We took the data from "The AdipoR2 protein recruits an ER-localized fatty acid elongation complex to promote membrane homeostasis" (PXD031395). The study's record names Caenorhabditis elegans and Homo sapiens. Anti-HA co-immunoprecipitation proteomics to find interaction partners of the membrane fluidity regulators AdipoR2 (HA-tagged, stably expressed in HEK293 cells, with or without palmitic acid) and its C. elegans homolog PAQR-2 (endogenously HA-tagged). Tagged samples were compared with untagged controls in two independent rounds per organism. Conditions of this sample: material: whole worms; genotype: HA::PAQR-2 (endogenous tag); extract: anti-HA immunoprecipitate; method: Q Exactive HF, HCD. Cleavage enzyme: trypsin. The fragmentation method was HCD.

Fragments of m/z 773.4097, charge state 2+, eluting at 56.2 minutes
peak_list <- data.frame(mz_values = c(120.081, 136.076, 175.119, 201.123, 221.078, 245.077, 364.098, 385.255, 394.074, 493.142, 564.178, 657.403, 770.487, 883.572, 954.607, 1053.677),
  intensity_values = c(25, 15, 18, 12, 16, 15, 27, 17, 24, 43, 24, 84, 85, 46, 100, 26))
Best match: VC[Methylthio]DEVAIIGSKPLR, 0.99
Elemental formula: C66H116N18O20S2; Precursor error: -0.4 ppm; Backbone bonds with an ion: 8 of 13; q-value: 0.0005; Organism: Caenorhabditis elegans; Stretches of unproven order: V1-D3, G9-K11, P12-L13
Ions assigned: 175.119 = y1 | 221.078 = a2 | 245.077 = internal-DE | 364.098 = b3 | 385.255 = y3 | 394.074 = internal-C[Methylthio]DE | 493.142 = b4 | 657.403 = y6 | 770.487 = y7 | 883.572 = y8 | 954.607 = y9 | 1053.677 = y10